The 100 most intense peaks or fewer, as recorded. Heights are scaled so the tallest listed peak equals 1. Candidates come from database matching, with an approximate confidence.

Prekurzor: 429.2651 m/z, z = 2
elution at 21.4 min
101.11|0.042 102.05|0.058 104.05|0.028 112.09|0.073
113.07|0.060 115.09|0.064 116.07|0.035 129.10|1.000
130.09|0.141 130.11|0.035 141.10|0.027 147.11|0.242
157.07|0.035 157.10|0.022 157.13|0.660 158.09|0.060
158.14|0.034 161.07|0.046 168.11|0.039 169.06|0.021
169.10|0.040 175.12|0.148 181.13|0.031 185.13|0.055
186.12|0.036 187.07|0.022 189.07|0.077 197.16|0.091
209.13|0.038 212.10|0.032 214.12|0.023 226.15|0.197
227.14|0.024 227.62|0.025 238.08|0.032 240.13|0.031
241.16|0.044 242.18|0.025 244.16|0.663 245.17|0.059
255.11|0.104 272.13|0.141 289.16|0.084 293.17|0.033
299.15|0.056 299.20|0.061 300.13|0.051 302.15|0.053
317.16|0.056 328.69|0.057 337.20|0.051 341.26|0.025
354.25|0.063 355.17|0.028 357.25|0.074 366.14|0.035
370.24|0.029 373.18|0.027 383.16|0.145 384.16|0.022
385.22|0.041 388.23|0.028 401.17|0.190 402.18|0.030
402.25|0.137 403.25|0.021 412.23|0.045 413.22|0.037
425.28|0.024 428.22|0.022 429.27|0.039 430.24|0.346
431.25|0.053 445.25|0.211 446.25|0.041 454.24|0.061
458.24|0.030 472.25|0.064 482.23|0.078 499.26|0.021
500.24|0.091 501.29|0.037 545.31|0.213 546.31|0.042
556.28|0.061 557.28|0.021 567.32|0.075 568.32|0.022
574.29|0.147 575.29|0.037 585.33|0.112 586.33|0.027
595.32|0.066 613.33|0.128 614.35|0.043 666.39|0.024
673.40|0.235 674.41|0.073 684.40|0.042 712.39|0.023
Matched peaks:
147.11  y1
244.16  y2
357.25  y3
545.31  y5
673.40  y6
337.20  y6 2+
185.13  b2
370.24  b4
129.10  y1-H2O
130.09  y1-NH3
226.15  y2-H2O
227.14  y2-NH3
328.69  y6-NH3 2+
157.13  a2
299.20  IKG internal
302.15  GML internal
317.16  KGM internal
430.24  IKGM internal
101.11  Imm-K
104.05  Imm-M
130.11  y1-H2O 13C
158.14  a2 13C
245.17  y2 13C
431.25  IKGM internal 13C
546.31  y5 13C
674.41  y6 13C
Match: AIKGMLPK
ID confidence: 0.99
Alternatives: none found
Precursor error: -5.6 ppm
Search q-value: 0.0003
Observed mass: 856.516 Da
Order not fixed by the main ion series: A1-I2

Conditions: The sample analysed here came from Streptomyces coelicolor A3(2). Sample details: strain: A3(2); material: 70S ribosome fraction; genotype: wild type; treatment: untreated. Protease: trypsin. The instrument in this experiment was Q Exactive; ions were fragmented by HCD.